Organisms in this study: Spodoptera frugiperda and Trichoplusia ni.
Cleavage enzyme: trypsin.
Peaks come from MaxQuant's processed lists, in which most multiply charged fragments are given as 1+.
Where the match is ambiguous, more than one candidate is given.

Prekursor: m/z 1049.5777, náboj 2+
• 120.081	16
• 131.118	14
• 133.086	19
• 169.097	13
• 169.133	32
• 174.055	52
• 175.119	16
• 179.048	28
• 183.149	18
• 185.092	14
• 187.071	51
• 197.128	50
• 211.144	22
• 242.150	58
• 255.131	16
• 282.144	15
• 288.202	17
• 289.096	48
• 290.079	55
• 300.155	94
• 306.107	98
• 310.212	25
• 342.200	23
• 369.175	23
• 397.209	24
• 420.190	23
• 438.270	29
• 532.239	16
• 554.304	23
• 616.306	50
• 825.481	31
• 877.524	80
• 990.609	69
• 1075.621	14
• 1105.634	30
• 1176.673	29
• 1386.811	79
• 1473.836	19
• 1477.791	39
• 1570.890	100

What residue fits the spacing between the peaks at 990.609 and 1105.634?
A difference of 115.025 is observed; it matches aspartate (D), residue mass 115.027.

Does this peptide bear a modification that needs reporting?
No, none to report.

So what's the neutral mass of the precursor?
That works out to 2097.141 Da: (m/z − 1.00728) × 2.

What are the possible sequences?
DALLDPSPLADLPLLHELR
Match probability: 99%

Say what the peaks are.
  175.119 y1
  183.149 internal PL-CO
  185.092 internal PS
  187.071 b2
  211.144 internal PL
  282.144 b3-H2O
  288.202 y2
  300.155 b3
  342.200 internal LLD
  397.209 internal PLAD
  554.304 y4
  877.524 y7
  990.609 y8
  1105.634 y9
  1176.673 y10
  1386.811 y12
  1473.836 y13
  1570.890 y14